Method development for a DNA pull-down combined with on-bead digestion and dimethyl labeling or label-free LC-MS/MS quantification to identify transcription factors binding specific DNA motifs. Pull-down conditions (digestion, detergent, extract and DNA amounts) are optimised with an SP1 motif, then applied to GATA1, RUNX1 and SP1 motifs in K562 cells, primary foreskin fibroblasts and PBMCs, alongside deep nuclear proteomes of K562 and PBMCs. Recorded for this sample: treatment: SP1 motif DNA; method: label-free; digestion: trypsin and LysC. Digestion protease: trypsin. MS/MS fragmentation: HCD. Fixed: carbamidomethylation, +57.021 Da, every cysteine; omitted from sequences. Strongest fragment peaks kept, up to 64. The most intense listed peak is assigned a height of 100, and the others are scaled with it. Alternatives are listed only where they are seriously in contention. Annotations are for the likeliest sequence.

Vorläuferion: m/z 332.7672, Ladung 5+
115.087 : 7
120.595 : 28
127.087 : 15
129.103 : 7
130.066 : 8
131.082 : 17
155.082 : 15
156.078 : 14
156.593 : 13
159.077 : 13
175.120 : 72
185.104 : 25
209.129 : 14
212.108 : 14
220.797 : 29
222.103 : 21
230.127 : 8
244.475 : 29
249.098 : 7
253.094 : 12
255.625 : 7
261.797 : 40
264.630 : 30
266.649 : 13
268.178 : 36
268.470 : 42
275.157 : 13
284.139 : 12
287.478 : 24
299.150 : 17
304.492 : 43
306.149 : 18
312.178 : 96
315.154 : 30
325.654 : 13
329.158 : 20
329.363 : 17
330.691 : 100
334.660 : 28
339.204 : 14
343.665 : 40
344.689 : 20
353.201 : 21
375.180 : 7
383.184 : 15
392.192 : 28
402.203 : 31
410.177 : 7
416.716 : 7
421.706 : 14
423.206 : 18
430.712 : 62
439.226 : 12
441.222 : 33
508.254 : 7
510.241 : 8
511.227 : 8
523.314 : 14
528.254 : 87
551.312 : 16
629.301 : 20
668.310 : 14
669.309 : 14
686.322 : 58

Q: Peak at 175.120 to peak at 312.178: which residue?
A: That is a gap of 137.058, so it matches histidine (H) (residue mass 137.059).

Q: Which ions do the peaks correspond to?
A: 127.087 [internal-GP-CO] | 131.082 [internal-GT-CO] | 155.082 [internal-GP] | 156.593 [y2++] | 159.077 [internal-GT] | 175.120 [y1] | 212.108 [y3-H2O++] | 253.094 [internal-HD] | 255.625 [y4-H2O++] | 261.797 [y7+++] | 264.630 [y4++] | 268.178 [b2-NH3] | 284.139 [internal-PW] | 306.149 [y5-H2O++] | 312.178 [y2] | 315.154 [y5++] | 329.363 [parent-NH3^5] | 334.660 [y6-H2O++] | 343.665 [y6++] | 344.689 [b5-NH3++] | 353.201 [b5++] | 383.184 [y7-H2O++] | 392.192 [y7++] | 402.203 [b6-NH3++] | 430.712 [b7-NH3++] | 439.226 [b7++] | 441.222 [y3] | 510.241 [y4-H2O] | 511.227 [y4-NH3] | 528.254 [y4] | 551.312 [b4-NH3] | 629.301 [y5] | 668.310 [y6-H2O] | 686.322 [y6]

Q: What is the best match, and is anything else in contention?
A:
  KRPWHDGPGTSEHR [confident]

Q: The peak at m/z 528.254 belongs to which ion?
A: You are looking at y4 at m/z 528.254, which corresponds to the last 4 residues (SEHR), charge 1+.